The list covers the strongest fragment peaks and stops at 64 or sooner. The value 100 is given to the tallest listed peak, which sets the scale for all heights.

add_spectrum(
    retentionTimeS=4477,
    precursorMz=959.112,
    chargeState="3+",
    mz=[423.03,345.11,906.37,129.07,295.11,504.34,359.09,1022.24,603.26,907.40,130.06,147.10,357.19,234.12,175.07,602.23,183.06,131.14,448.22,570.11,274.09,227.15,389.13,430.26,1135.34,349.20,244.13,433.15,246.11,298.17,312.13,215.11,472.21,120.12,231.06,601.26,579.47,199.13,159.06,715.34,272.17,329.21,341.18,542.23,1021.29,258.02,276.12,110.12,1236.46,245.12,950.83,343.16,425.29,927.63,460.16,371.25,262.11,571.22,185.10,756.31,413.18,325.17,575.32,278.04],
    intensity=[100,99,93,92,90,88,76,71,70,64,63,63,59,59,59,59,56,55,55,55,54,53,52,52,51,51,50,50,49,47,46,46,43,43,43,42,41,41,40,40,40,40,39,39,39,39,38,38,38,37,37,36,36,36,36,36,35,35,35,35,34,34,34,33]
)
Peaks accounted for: y1 +K = 147.10; y2 +S = 234.12; y3 +D = 349.20; y4 +V = 448.22; b2 +LC(cam) = 274.09; b3 +D = 389.13; y1-H2O = 129.07; a2 = 246.11; immonium H = 110.12; immonium W = 159.06
Candidates, best first:
1) LC(cam)DSWAILTSGSEDHYDHQLVVDSK (90%)
PTMs: carbamidomethylation on C2
Elemental formula: C124H187N33O44S
Calculated mass: 2874.3130 Da
Explained intensity: 17%
Backbone bonds with an ion: 6 of 24
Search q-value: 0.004
Protein match: 5' nucleotidase, deoxy (Pyrimidine), cytosolic type C protein (NT5C) (SPN3US_0248, G5DEZ1)
Location: 72-96
Neutral mass: 2874.314 Da
Order not fixed by the main ion series: L1-C2, S4-V21

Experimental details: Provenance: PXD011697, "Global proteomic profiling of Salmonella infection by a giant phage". In terms of species, the sample is from Salmonella phage SPN3US. Conditions of this sample: material: cells; medium: M9CA medium with glucose. Proteins were cut into peptides with trypsin. Acquired on Orbitrap Fusion Lumos. MS2 resolution: low (0.5 m/z tolerance).